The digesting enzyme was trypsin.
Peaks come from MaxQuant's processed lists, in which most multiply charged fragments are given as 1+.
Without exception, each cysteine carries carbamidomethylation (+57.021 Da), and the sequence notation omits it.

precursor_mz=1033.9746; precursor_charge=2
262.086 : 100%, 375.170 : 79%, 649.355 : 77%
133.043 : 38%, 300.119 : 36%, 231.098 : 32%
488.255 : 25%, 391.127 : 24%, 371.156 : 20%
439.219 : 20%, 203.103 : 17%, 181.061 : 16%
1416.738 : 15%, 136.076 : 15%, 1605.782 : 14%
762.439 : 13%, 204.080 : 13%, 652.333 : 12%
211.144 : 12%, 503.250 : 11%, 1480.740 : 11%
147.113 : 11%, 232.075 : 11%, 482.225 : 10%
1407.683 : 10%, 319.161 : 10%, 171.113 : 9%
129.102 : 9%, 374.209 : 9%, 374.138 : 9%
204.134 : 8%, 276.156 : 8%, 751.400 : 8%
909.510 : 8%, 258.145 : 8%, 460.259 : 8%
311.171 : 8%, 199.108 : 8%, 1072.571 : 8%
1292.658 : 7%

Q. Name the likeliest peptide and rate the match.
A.
1. TECAPTN[Deamidated]GYYFLPLYEK, 99%

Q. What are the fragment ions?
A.
y1: 147.113
y2: 276.156
y3: 439.219
y5: 649.355
y6: 762.439
y7: 909.510
y8: 1072.571
y10: 1292.658
y11: 1407.683
y13: 1605.782
b2: 231.098
b3: 391.127
y1-H2O: 129.102
y2-H2O: 258.145
a2: 203.103
int. PTN[Deamidated]G: 371.156
int. PLY: 374.209
int. PLYE: 503.250
imm C(cam): 133.043
imm Y: 136.076

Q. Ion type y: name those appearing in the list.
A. y1, y2, y3, y5, y6, y7, y8, y10, y11 and y13.

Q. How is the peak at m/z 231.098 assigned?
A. m/z: 231.098 | Ion: b2 | Description: the first 2 residues (TE), charge 1+